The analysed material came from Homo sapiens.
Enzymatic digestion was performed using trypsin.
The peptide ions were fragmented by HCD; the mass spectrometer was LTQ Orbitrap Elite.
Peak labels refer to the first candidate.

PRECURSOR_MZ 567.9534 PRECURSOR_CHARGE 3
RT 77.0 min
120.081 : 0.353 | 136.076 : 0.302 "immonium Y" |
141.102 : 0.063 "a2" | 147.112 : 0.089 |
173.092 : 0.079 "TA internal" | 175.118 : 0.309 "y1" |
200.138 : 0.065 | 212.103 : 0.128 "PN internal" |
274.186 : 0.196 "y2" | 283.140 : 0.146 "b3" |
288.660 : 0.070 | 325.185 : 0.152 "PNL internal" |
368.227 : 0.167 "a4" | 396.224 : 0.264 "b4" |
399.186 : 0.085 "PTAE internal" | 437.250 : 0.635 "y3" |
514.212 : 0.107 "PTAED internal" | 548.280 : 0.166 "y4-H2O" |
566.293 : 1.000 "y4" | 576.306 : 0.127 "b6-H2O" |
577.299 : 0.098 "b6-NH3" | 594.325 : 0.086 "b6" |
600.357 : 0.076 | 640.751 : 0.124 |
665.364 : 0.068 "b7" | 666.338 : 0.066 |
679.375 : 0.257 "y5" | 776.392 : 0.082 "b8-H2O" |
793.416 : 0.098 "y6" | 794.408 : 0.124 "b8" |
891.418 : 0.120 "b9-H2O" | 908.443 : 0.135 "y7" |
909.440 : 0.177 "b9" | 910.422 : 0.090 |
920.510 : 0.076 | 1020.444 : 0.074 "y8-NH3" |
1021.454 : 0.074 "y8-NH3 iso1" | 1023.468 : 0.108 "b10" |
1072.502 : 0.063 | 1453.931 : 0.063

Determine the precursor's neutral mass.
The m/z less the proton mass (1.00728), all multiplied by 3, is 1700.838 Da.

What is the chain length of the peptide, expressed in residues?
Length: 15 residues.

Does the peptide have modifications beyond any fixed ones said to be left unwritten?
No, nothing to report.

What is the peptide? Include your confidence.
- APNLPTAEDNLEYVR (high, 98%)